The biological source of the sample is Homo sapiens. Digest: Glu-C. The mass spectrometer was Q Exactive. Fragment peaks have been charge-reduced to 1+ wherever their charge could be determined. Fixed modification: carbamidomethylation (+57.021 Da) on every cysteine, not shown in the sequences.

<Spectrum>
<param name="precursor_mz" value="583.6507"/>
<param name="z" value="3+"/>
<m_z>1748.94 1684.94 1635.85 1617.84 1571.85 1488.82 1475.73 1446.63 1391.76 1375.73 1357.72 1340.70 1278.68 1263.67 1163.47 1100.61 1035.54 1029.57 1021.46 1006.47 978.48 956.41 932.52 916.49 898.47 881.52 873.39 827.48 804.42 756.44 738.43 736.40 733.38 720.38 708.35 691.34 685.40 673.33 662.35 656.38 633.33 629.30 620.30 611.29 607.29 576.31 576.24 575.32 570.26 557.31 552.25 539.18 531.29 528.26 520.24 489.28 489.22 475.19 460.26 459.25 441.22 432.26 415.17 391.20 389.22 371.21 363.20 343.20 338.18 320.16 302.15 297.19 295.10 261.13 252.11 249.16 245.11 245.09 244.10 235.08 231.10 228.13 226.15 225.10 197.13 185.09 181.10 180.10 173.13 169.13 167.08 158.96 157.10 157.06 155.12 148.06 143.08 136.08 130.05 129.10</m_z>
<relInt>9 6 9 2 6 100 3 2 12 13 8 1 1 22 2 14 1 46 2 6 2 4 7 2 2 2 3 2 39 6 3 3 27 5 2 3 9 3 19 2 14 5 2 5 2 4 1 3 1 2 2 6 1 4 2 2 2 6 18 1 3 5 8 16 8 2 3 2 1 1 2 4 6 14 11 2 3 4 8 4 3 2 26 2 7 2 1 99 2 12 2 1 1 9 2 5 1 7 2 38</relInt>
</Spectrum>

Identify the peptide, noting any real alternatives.
  LM(+15.99)PKYAPKAASARTDL	99%

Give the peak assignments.
ion	m/z
imm(Y)	136.08
int AA	143.08
b2-CH4SO	197.13
int PK	226.15
int M(+15.99)P	245.09
b2	261.13
int APK	297.19
int KYA	363.20
int PKY	389.22
int PKYA	460.26
y5-H2O	557.31
y5	575.32
b6-CH4SO	656.38
y6	662.35
int PKYAPK	685.40
b6	720.38
y7	733.38
y14-NH3(2+)	736.40
y8	804.42
b8-CH4SO	881.52
y9	932.52
y10	1029.57
y11	1100.61
y12	1263.67
y13	1391.76
y14	1488.82
y15-CH4SO	1571.85
b15	1617.84
y15	1635.85
prec	1748.94

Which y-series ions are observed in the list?
y5, y6, y7, y8, y9, y10, y11, y12, y13, y14 and y15.

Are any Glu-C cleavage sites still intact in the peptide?
None.

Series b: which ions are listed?
b2, b6 and b15.

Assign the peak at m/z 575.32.
For m/z 575.32, the assignment is y5: the last 5 residues (ARTDL), charge 1+.